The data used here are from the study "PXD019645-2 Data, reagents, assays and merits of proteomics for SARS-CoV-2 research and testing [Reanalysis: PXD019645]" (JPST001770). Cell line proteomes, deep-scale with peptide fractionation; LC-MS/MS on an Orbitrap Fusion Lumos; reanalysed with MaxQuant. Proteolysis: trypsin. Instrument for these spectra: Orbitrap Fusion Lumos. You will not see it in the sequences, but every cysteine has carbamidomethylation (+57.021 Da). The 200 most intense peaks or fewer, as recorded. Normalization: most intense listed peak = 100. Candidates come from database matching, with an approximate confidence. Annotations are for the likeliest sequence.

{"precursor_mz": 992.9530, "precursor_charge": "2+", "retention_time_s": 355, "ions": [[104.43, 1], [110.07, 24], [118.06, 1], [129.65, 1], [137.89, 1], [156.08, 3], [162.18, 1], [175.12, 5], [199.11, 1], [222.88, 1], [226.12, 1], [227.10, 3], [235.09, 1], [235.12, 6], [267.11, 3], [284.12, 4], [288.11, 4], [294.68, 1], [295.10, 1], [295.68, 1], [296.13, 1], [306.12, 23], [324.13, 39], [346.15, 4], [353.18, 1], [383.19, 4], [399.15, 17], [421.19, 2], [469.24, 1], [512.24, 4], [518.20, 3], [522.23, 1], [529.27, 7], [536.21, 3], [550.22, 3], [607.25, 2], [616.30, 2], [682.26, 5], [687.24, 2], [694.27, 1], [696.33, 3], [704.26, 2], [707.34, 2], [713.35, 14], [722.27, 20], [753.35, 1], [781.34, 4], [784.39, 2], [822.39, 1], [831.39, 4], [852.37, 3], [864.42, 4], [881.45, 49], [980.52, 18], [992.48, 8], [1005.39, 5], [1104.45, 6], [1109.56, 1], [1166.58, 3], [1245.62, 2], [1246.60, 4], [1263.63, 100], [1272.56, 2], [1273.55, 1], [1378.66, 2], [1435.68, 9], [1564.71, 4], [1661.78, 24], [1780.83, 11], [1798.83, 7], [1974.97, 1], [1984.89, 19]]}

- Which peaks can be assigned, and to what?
  175.12 is y1 +R; 529.27 is y4 +PQE; 616.30 is y5 +S; 713.35 is y6 +P; 784.39 is y7 +A; 881.45 is y8 +P; 980.52 is y9 +V; 1109.56 is y10 +E; 1166.58 is y11 +G; 1263.63 is y12 +P; 1378.66 is y13 +D; 1435.68 is y14 +G; 1564.71 is y15 +E; 1661.78 is y16 +P; 831.39 is y16 2+; 1798.83 is y17 +H; 324.13 is b3 +GEH; 421.19 is b4 +P; 550.22 is b5 +E; 607.25 is b6 +G; 722.27 is b7 +D; 1005.39 is b10 +PGE; 1104.45 is b11 +V; 1272.56 is b13 +PA; 512.24 is y4-NH3; 696.33 is y6-NH3; 864.42 is y8-NH3; 1245.62 is y12-H2O; 1246.60 is y12-NH3; 822.39 is y16-H2O 2+; 1780.83 is y17-H2O; 306.12 is b3-H2O; 704.26 is b7-H2O; 296.13 is a3; 522.23 is a5; 1984.89 is parent; 199.11 is internal PE-CO; 226.12 is internal PQ; 227.10 is internal PE; 235.12 is internal HP; 267.11 is internal EH; 284.12 is internal PEG; 353.18 is internal PAPS; 383.19 is internal PGEV; 399.15 is internal PEGD; 110.07 is imm(H)

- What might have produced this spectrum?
  1. GEHPEGDPGEVPAPSPQER [firm, 99%]